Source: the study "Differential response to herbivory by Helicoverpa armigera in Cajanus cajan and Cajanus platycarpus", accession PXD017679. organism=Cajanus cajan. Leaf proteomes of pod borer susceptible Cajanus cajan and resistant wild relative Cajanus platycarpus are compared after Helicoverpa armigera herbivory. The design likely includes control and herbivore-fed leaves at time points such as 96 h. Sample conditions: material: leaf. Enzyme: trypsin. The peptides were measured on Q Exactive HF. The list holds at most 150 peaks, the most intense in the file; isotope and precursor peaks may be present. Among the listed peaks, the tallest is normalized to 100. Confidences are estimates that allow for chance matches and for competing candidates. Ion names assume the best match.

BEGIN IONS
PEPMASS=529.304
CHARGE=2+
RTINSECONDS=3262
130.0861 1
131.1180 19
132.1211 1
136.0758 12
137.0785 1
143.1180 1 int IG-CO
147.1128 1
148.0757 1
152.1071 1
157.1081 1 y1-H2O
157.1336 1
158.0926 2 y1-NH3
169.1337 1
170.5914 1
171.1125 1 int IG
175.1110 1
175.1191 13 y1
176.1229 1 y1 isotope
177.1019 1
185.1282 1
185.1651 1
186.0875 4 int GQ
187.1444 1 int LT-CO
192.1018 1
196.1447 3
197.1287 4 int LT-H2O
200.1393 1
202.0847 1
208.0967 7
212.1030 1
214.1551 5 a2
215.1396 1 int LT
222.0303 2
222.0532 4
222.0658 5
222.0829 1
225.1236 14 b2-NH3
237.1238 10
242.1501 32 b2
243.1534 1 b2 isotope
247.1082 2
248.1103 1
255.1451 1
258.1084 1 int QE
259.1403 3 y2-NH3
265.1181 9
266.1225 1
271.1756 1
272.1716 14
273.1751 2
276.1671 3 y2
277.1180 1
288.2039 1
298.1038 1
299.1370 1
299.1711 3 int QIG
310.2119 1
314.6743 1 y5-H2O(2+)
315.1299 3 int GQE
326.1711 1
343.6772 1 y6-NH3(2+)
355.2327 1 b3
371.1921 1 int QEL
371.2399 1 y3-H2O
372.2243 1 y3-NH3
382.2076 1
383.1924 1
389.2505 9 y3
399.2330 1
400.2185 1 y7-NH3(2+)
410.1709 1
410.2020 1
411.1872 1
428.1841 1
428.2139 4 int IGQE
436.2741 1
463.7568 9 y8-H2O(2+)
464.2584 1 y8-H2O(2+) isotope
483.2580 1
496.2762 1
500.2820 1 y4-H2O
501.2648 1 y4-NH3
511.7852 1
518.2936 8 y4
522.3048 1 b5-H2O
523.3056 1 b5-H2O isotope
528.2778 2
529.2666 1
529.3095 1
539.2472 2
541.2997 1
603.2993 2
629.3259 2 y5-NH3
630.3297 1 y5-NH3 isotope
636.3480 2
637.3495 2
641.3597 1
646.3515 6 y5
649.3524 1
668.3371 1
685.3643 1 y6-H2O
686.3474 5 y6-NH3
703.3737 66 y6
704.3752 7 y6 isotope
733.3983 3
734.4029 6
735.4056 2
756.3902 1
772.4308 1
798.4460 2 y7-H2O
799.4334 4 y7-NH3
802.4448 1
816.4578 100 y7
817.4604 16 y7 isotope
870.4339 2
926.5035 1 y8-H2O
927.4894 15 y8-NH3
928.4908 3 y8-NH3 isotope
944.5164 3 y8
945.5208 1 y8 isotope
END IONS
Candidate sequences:
1. LQIGQELTR (very strong, 99%)
Mods: none
Elemental formula: C45H80N14O15
Explained intensity: 72%
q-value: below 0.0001
Measured neutral mass: 1056.593 Da
Residues whose order the peaks leave open: none
Probable second peptide in the scan: RLEELDNLPTEEK (3+, m/z 529.27): y1 147.1128, b3 399.2330, b4 528.2778, y5 603.2993, b5 641.3597, b6 756.3902, b7 870.4339